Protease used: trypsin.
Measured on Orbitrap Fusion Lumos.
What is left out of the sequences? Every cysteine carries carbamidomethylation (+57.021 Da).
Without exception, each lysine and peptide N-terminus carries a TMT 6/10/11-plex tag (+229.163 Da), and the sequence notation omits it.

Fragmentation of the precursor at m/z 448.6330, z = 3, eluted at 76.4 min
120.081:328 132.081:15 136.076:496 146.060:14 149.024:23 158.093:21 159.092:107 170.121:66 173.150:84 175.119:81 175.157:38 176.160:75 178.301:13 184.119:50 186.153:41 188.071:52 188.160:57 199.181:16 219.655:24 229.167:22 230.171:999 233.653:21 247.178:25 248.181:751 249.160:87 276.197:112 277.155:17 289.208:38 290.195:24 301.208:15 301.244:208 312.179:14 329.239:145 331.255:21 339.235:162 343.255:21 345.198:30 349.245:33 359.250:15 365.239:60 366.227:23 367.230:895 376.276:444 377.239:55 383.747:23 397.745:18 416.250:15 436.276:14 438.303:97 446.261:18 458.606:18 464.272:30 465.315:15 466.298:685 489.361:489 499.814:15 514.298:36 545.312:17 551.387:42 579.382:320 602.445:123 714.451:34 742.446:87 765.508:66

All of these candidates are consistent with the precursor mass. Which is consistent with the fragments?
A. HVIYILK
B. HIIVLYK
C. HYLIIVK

Pick A, HVIYILK.

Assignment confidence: confident
Ion assignments: 136.076: imm Y | 184.119: b1^2 | 230.171: intact tag | 233.653: b2^2 | 249.160: IY-28 internal | 277.155: IY internal | 290.195: b3^2 | 339.235: a1 | 359.250: y1-17 | 367.230: b1 | 376.276: y1 | 438.303: a2 | 466.298: b2 | 489.361: y2 | 551.387: a3 | 579.382: b3 | 602.445: y3 | 714.451: a4 | 742.446: b4 | 765.508: y4